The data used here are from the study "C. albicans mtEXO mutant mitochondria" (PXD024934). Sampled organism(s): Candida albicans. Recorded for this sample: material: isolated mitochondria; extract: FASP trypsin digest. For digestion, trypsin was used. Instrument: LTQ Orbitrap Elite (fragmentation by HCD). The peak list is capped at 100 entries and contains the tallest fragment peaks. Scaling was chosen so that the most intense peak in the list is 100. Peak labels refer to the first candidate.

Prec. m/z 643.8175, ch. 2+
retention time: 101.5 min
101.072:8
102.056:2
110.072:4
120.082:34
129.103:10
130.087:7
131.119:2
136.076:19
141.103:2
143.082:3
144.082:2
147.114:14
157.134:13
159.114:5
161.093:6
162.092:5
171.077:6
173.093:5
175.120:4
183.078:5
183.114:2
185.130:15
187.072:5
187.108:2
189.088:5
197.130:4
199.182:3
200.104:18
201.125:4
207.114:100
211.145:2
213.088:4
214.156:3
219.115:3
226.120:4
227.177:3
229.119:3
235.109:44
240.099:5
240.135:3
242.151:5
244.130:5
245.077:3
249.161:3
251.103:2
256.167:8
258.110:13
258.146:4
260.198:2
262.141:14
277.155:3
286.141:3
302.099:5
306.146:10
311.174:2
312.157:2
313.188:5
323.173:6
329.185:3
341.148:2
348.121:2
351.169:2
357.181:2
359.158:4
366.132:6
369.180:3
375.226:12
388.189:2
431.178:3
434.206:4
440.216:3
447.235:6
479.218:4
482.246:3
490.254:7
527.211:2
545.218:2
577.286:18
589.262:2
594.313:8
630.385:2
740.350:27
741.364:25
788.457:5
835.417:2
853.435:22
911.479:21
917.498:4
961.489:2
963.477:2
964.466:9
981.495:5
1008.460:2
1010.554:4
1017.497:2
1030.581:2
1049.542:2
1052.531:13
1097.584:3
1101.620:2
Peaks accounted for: 101.072 = Imm-Q, 120.082 = Imm-F, 129.103 = y1-H2O, 130.087 = y1-NH3, 136.076 = Imm-Y, 147.114 = y1, 200.104 = int. AQ, 201.125 = int. DL-CO, 207.114 = a2, 214.156 = int. QL-CO, 219.115 = int. FA, 229.119 = int. DL, 235.109 = b2, 242.151 = int. QL, 244.130 = y2-H2O, 249.161 = int. LY-CO, 251.103 = int. YS, 262.141 = y2, 277.155 = int. LY, 306.146 = b3, 313.188 = int. AQL, 348.121 = int. YSD-H2O, 366.132 = int. YSD, 375.226 = y3, 431.178 = int. SDLD, 434.206 = b4, 479.218 = int. LYSD, 482.246 = y8-H2O^2, 490.254 = y4, 577.286 = y5, 740.350 = y6, 835.417 = y7-H2O, 853.435 = y7, 963.477 = y8-H2O, 964.466 = y8-NH3, 981.495 = y8, 1052.531 = y9
Candidate: SFAQLYSDLDK, probability 99%
PTMs: none; Molecular formula: C58H87N13O20; Calculated monoisotopic mass: 1285.6190 Da; Matched intensity: 61%; Bonds covered: 9 of 10; Protein: Lanosterol 14-alpha demethylase (ERG11, P10613); Residues: 216-226; Species: Candida albicans; Residues the ladder does not order: S1-F2
Apparently also in the isolation window: TSSVGLFFGAGSR, 2+, precursor 643.33. Ions: 175.120 = y1, 189.088 = b2, 447.235 = y5, 911.479 = y9, 1010.554 = y10, 1097.584 = y11